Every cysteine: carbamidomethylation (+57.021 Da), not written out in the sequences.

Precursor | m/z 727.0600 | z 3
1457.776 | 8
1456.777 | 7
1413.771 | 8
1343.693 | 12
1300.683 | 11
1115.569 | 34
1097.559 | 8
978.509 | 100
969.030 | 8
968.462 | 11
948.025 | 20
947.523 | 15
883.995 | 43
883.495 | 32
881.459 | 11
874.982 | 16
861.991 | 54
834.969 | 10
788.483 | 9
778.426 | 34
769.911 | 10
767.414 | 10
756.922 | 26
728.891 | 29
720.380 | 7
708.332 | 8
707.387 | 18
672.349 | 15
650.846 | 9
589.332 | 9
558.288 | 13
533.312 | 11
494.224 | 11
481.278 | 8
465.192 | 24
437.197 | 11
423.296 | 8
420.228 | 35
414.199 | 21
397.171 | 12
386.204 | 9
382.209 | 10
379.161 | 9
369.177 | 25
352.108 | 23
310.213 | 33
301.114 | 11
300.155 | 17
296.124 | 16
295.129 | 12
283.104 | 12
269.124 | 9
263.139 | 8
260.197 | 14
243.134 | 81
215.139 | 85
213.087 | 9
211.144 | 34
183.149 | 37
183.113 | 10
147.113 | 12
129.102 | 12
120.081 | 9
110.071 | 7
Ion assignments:
110.071 immonium H
120.081 immonium F
129.102 y_1-H2O+
147.113 y_1+
183.149 internal PI-CO
211.144 internal PI
215.139 a_2+
243.134 b_2+
260.197 y_2+
269.124 internal GNP
283.104 internal EGN-H2O
300.155 b_3+
301.114 internal EGN
310.213 internal PIV
382.209 internal GNPI
386.204 a_4+
397.171 b_4-NH3+
414.199 b_4+
420.228 y_3+
423.296 internal PIVL
494.224 b_5-NH3+
533.312 y_4+
558.288 y_9++
672.349 y_11++
720.380 y_12-NH3++
728.891 y_12++
767.414 y_6+
769.911 y_13-NH3++
778.426 y_13++
834.969 y_14++
874.982 y_15-NH3++
881.459 y_7+
883.495 y_15++
883.995 y_15++ isotope
969.030 y_17++
978.509 y_8+
1097.559 y_9-H2O+
1115.569 y_9+
1343.693 y_11+
1456.777 y_12+
1457.776 y_12+ isotope
Possible peptides:
#1 LEGNPIVLGK[+43.0058]HPNSFICLK [85%]
Modifications: carbamylation on K10 | Error: -1.7 ppm | Matched intensity: 72% | Backbone bonds with an ion: 15 of 18 | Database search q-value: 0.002 | From protein: Mimecan (OGN, P20774) | Position in protein: 272-290 | Protein's organism: Homo sapiens

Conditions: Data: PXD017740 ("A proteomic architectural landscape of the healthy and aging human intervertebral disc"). Sampled organism(s): Homo sapiens. Sample conditions: material: intervertebral disc; extract: 4M guanidine hydrochloride extract, tryptic peptides; fraction: high pH reversed-phase fraction 2. Enzyme: trypsin. Data were collected with HCD fragmentation on Orbitrap Fusion Lumos.